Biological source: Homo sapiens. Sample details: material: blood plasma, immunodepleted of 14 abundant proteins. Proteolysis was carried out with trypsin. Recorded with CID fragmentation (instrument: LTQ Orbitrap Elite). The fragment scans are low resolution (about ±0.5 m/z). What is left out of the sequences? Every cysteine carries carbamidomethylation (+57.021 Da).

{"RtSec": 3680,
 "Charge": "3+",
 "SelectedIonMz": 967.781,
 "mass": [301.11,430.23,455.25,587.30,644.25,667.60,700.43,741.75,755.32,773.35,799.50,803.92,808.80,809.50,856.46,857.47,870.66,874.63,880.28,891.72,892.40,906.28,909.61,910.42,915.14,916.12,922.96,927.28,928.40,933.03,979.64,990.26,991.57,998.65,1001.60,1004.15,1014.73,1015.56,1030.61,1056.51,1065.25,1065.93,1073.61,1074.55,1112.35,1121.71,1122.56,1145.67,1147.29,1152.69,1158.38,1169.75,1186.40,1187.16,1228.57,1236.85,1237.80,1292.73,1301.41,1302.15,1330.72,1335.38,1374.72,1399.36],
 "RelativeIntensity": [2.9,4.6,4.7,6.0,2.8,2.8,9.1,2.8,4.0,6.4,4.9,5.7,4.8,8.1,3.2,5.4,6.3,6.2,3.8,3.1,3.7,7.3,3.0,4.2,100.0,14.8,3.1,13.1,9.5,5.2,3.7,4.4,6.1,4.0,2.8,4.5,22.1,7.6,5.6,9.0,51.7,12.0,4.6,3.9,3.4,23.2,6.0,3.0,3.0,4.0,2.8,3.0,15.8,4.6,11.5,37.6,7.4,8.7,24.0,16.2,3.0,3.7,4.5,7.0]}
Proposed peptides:
#1 NWETEITAQPDGGKTENCAVLSGAAN[-17.0265]GK | 0.60
Ion assignments:
| m/z | ion |
|---|---|
| 430.23 | b3 |
| 587.30 | y7 |
| 700.43 | y8 |
| 773.35 | b6 |
| 799.50 | y9 |
| 856.46 | b7-H2O |
| 874.63 | b7 |
| 915.14 | y19(2+) |
| 1014.73 | y21(2+) |
| 1030.61 | y11 |
| 1065.25 | y22(2+) |
| 1073.61 | b9 |
| 1074.55 | b9 iso1 |
| 1121.71 | y23(2+) |
| 1158.38 | b21(2+) |
| 1186.40 | y24(2+) |
| 1236.85 | y25(2+) |
| 1301.41 | y26(2+) or b25(2+) |
| 1374.72 | y14 |